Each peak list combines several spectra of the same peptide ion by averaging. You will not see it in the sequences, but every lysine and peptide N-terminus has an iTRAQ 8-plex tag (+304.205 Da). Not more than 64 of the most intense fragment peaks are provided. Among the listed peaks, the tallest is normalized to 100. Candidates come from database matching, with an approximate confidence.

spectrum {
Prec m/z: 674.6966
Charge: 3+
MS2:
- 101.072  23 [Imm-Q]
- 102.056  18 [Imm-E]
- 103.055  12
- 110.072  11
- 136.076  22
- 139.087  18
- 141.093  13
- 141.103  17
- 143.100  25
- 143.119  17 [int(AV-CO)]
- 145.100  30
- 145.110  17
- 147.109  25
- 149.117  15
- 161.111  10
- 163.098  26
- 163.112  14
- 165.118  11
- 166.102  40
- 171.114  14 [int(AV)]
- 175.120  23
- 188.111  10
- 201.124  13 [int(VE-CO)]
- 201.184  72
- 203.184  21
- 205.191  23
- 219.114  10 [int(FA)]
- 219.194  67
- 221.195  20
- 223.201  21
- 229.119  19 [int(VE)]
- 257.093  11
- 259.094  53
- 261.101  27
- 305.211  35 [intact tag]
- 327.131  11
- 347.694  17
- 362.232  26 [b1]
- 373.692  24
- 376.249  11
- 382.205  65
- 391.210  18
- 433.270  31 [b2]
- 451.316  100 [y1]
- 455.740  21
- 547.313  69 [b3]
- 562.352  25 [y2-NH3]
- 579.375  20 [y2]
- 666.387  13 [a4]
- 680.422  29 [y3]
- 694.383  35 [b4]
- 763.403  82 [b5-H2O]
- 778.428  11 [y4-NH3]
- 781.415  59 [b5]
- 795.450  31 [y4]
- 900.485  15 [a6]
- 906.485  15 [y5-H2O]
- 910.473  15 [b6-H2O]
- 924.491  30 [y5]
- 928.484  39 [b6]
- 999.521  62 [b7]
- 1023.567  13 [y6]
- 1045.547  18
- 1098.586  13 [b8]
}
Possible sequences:
- GANFSFAVEDTQK	99%
Modified residues: only the fixed ones
Chemical formula: C76[13C]14H140N22[15N]2O28
Bond coverage: 12 of 12
From protein: Alanine--tRNA ligase (alaS, P00957)
Position in protein: 514-526
Protein's organism: Escherichia coli
Order taken from the database: none

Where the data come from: In terms of species, the sample is from Escherichia coli. Fragmentation method: HCD.